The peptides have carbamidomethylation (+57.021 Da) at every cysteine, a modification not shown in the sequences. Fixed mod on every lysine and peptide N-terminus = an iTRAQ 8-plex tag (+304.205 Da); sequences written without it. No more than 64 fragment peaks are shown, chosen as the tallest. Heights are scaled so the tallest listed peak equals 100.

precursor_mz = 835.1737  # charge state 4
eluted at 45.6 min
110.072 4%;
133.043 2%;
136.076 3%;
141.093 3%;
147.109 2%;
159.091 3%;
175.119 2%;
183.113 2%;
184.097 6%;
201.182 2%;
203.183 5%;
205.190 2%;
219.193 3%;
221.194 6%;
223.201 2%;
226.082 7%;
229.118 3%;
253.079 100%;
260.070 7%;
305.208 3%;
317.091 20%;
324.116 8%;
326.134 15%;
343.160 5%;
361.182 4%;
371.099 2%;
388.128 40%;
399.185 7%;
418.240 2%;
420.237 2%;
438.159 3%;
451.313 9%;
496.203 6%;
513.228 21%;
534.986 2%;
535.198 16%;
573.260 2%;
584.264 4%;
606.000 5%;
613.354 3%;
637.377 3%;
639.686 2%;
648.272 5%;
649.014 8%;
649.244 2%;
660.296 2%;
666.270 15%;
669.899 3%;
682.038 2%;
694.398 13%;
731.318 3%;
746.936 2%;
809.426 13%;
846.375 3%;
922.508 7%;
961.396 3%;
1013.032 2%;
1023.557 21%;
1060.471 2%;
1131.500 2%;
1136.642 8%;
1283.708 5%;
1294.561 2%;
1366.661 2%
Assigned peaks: 110.07 is immonium H | 136.08 is immonium Y | 159.09 is immonium W | 175.12 is y1 | 361.18 is y3 | 573.26 is y5 | 606.00 is b11 3+ | 613.35 is b5 2+ | 649.01 is b12 3+ | 660.30 is y6 | 669.90 is b6 2+ | 682.04 is b13 3+ | 746.94 is b8 2+ | 846.38 is y7 | 961.40 is y8 | 1060.47 is y9 | 1131.50 is y10 | 1294.56 is y11
Likeliest peptide: KMEIDLPGHADEVYAVDWSPDGER, 0.90
Precursor error: +3.3 ppm; Share of listed intensity explained: 12%; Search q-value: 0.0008; Order taken from the database: K1-D5, P7-G8, H9-D11, P20-D21, G22-E23

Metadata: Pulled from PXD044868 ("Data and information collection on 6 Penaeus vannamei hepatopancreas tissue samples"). The material is from Penaeus vannamei. Conditions of this sample: material: hepatopancreas; treatment: white spot syndrome virus infection; time: 12 h post infection. Enzyme: trypsin. The spectra were recorded on Q Exactive HF.